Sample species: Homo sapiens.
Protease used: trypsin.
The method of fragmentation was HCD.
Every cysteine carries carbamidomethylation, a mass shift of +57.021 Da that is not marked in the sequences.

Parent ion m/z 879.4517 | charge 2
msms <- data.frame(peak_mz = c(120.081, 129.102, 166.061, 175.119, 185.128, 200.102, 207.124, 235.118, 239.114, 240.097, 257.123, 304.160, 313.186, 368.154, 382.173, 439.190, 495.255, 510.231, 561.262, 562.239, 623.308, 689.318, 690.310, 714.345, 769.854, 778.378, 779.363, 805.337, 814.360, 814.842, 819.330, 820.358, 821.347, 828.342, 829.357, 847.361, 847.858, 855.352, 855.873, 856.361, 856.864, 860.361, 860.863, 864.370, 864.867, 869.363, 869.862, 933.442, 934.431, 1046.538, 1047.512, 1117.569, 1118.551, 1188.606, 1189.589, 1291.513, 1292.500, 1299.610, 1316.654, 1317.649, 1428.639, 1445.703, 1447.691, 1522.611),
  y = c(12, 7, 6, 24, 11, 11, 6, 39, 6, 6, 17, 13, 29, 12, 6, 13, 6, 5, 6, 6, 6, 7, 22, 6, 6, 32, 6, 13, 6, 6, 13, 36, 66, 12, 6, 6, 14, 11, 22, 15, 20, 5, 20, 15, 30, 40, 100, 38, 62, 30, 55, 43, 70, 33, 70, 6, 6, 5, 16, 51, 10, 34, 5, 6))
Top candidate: LAQQQAALLMQ(deam)QEER
ID confidence: likely
Other candidates: LAQQQAALLMQQ(deam)EER (long shot)
The site of the modification is ambiguous.
Observed mass: 1756.889 Da
Explained peaks for the first candidate: {"175.12": "y1", "185.13": "b2", "200.10": "internal AQ", "257.12": "internal QQ", "304.16": "y2", "313.19": "b3", "561.26": "y4", "623.31": "b6-NH3", "690.31": "y5", "714.35": "y12-H2O^2", "778.38": "y13-H2O^2", "821.35": "y6", "934.43": "y7", "1047.51": "y8", "1118.55": "y9", "1189.59": "y10", "1317.65": "y11", "1445.70": "y12"}